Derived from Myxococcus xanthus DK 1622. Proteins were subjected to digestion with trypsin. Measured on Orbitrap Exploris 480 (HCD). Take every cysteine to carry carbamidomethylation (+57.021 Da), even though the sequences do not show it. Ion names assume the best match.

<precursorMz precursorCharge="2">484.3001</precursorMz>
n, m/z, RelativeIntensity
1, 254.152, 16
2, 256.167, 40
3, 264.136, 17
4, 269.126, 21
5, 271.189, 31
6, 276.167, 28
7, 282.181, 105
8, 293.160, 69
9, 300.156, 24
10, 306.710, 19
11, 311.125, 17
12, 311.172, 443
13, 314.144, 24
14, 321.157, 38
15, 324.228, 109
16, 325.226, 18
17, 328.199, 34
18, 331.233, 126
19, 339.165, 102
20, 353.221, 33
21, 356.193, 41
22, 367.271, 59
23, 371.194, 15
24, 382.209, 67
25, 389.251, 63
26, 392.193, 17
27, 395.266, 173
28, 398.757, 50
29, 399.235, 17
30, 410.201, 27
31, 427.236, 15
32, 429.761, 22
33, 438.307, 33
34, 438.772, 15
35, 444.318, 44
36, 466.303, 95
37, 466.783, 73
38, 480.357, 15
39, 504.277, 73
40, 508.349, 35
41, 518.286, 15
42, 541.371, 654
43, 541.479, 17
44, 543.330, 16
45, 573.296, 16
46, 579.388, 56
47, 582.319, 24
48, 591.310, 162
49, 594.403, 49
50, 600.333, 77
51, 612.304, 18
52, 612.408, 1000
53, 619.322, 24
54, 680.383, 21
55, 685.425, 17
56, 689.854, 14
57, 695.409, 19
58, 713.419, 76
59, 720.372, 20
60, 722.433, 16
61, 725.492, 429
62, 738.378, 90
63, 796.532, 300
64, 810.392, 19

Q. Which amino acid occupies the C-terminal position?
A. Residue: lysine (K).

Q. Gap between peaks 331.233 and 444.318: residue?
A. Taking the difference yields 113.085, in agreement with leucine or isoleucine (L/I), residue mass 113.084.

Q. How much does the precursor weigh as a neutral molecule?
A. Subtract 1.00728 from the m/z and multiply the result by 2: 966.586 Da.

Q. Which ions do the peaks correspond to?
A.
331.233: y3
444.318: y4
541.371: y5
271.189: y5²⁺
612.408: y6
306.710: y6²⁺
725.492: y7
796.532: y8
356.193: b4
339.165: b4-NH3
410.201: b5-NH3
328.199: a4
256.167: ALA internal
282.181: LAP internal
324.228: PLL internal
353.221: ALAP internal
395.266: LAPL internal

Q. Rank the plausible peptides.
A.
1. GNALAPLLAK	very strong, 99%

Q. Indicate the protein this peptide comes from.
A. Serine/threonine-protein kinase pkn2 (pkn2, P54736), residues 576 to 585 (shared; other genes: 2).

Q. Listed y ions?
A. y3, y4, y5, y6, y7 and y8.

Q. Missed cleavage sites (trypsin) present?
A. No, none.

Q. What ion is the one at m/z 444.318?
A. That's y4 at m/z 444.318, in other words the last 4 residues (LLAK), charge 1+.